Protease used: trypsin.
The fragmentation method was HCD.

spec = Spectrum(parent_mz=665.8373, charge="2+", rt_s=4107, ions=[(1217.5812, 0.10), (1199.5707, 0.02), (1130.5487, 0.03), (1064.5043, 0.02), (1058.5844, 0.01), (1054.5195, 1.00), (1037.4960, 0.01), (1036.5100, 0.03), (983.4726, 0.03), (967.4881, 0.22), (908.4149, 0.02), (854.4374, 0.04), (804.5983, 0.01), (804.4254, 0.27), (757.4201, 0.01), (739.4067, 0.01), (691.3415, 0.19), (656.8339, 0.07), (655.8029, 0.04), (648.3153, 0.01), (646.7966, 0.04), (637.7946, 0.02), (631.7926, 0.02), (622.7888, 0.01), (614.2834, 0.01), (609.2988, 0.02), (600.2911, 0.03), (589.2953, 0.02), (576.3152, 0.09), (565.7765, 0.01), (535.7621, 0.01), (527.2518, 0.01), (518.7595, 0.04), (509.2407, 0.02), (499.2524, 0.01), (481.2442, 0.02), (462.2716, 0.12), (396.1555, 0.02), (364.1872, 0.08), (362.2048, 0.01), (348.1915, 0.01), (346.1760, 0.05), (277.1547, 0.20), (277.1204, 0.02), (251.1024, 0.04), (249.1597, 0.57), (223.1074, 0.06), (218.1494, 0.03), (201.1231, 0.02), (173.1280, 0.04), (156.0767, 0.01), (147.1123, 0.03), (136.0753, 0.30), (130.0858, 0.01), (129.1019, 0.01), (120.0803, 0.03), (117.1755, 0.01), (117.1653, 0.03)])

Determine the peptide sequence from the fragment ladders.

The precursor's neutral mass is 1329.660 Da, given m/z 665.8373 and charge 2+.

y series, C-terminal end first, starting from the mass of water plus a proton (19.018):
y1 147.1123: +128.0945 = K
y2 218.1494: +71.0371 = A
y4 462.2716: +244.1222 = a gap that may be F + P, or L/I + M (this step gives no order)
y5 576.3152: +114.0436 = N
y6 691.3415: +115.0263 = D
y7 804.4254: +113.0839 = L/I
y8 967.4881: +163.0627 = Y
y9 1054.5195: +87.0314 = S
y10 1217.5812: +163.0617 = Y
Going from the last y ion to the whole peptide (MH+): 113.09 = L/I

From the N-terminus, the b series, with one proton (1.007) as its origin:
b2 277.1547: +276.1474 = a gap that may be L/I + Y (this step gives no order)
b3 364.1872: +87.0325 = S
b4 527.2518: +163.0646 = Y

That gives LYSYLDN<244.1222>AK; these steps do not settle the rest. Leu and Ile weigh the same, so both are written L.

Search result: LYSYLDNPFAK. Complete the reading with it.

244.1222: PF, 244.121 by calculation
Calculated mass 1329.661 Da; observed 1329.660 Da.

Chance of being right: 99%
Fragment matches: 120.0803: Imm-F | 129.1019: y1-H2O | 130.0858: y1-NH3 | 136.0753: Imm-Y | 147.1123: y1 | 201.1231: y2-NH3 | 218.1494: y2 | 223.1074: int. YS-CO | 249.1597: a2 | 251.1024: int. YS | 277.1547: b2 | 346.1760: y6++ | 348.1915: y3-NH3 | 364.1872: b3 | 462.2716: y4 | 499.2524: a4 | 509.2407: b4-H2O | 518.7595: y9-H2O++ | 527.2518: b4 | 576.3152: y5 | 600.2911: y10-H2O++ | 609.2988: y10++ | 656.8339: prec-H2O++ | 691.3415: y6 | 804.4254: y7 | 967.4881: y8 | 1036.5100: y9-H2O | 1037.4960: y9-NH3 | 1054.5195: y9 | 1199.5707: y10-H2O | 1217.5812: y10